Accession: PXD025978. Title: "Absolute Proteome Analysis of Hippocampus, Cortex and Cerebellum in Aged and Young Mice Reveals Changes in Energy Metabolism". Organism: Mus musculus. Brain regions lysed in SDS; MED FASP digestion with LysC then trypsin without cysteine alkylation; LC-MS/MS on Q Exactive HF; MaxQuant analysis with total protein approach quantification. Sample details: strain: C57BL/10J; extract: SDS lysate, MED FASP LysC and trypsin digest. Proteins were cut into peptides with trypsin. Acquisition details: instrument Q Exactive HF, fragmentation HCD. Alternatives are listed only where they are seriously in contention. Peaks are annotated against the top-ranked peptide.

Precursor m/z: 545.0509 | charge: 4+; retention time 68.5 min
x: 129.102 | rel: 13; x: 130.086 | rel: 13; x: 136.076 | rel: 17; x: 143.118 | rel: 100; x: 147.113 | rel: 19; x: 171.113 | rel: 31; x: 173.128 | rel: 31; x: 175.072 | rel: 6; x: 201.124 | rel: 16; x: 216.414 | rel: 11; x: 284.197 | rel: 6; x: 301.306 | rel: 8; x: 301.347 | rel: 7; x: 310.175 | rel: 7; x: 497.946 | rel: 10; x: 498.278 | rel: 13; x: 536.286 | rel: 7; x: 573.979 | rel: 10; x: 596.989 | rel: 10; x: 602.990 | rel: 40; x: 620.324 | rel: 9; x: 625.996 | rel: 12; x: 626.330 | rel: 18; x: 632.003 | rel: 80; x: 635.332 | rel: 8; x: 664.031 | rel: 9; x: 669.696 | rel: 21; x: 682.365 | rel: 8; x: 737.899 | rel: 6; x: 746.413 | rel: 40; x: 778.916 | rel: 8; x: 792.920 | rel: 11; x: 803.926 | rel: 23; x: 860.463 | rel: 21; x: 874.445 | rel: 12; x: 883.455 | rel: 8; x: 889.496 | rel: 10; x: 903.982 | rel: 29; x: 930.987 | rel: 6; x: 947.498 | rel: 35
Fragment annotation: 147.11 -> y1; 310.18 -> y2; 746.41 -> y12(2+); 497.95 -> y12(3+); 803.93 -> y13(2+); 536.29 -> y13(3+); 860.46 -> y14(2+); 573.98 -> y14(3+); 903.98 -> y15(2+); 602.99 -> y15(3+); 947.50 -> y16(2+); 632.00 -> y16(3+); 669.70 -> y17(3+); 171.11 -> b2; 284.20 -> b3; 129.10 -> y1-H2O; 130.09 -> y1-NH3; 737.90 -> y12-NH3(2+); 143.12 -> a2; 173.13 -> internal-LS-CO; 175.07 -> internal-SS; 201.12 -> internal-LS; 136.08 -> imm Y; 498.28 -> y12(3+) isotope
Shortlist:
- GLLSSLDHTSIRRGFQVYK | probable, 90%
Modifications: none
Chemical formula: C97H157N29O28
Cleavages seen: 8 of 18
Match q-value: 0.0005
Source protein: Cytochrome c1, heme protein, mitochondrial (Cyc1, Q9D0M3)
Precursor neutral mass: 2176.174 Da
Order taken from the database: G1-L2, H8-V17